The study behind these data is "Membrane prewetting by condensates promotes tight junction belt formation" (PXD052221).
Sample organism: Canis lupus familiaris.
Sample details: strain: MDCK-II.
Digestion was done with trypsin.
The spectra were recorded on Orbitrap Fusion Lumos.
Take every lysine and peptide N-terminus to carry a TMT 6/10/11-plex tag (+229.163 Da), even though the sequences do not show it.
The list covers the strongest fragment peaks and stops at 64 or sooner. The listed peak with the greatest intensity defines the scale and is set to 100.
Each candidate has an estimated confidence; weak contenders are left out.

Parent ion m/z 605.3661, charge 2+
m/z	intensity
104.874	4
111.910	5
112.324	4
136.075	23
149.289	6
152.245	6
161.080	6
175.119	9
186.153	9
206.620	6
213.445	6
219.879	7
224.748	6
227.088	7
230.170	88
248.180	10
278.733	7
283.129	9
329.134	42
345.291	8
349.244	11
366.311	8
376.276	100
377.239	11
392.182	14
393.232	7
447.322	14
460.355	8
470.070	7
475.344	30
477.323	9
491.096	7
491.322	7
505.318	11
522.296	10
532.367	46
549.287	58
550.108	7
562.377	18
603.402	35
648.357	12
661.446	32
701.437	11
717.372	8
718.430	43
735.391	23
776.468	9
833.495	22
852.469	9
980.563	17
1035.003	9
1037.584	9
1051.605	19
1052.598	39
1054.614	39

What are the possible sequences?
1. FGDVSVK (0.99)

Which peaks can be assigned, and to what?
intact tag 230.170, a1 349.244, y1 376.276, b1 377.239, y2 475.344, b3 549.287, y3 562.377, b4 648.357, y4 661.446, b5-H2O 717.372, b5 735.391, y5 776.468, y6 833.495

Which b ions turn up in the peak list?
b1, b3, b4 and b5.